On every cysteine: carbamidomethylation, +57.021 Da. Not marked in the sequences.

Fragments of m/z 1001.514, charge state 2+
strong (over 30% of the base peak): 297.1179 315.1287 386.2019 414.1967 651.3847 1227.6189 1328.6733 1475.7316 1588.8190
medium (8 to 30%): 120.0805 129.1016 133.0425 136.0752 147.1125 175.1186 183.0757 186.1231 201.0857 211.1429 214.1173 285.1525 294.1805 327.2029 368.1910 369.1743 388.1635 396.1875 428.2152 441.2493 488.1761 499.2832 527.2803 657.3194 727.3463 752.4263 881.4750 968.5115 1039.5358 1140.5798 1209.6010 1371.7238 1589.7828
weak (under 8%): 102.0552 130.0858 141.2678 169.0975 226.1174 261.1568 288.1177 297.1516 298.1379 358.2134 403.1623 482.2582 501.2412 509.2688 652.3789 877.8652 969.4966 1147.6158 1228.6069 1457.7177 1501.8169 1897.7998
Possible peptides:
1) EANVIFTSTASETPLFFK: 0.99
Elemental formula: C93H140N20O29 | Calculated mass: 2001.0095 Da | Intensity explained: 78% | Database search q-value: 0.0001 | Species: Marchantia polymorpha | Precursor neutral mass: 2001.013 Da | Stretches of unproven order: E1-A2, P14-L15
Fragment annotation: 147.1125 (y1), 294.1805 (y2), 441.2493 (y3), 651.3847 (y5), 752.4263 (y6), 881.4750 (y7), 968.5115 (y8), 1039.5358 (y9), 1140.5798 (y10), 1227.6189 (y11), 1328.6733 (y12), 1475.7316 (y13), 1588.8190 (y14), 201.0857 (b2), 315.1287 (b3), 414.1967 (b4), 527.2803 (b5), 129.1016 (y1-H2O), 130.0858 (y1-NH3), 1209.6010 (y11-H2O), 1457.7177 (y13-H2O), 183.0757 (b2-H2O), 297.1179 (b3-H2O), 396.1875 (b4-H2O), 509.2688 (b5-H2O), 657.3194 (b6-NH3), 102.0552 (a1), 386.2019 (a4), 499.2832 (a5), 186.1231 (NV-CO internal), 211.1429 (PL internal), 214.1173 (NV internal), 261.1568 (IF internal), 285.1525 (ANV internal), 288.1177 (ASE internal), 327.2029 (NVI internal), 358.2134 (PLF internal), 120.0805 (imm. F)

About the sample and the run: The biological material was derived from Marchantia polymorpha. For digestion, trypsin was used. Fragmentation by HCD; spectra measured on Q Exactive Plus.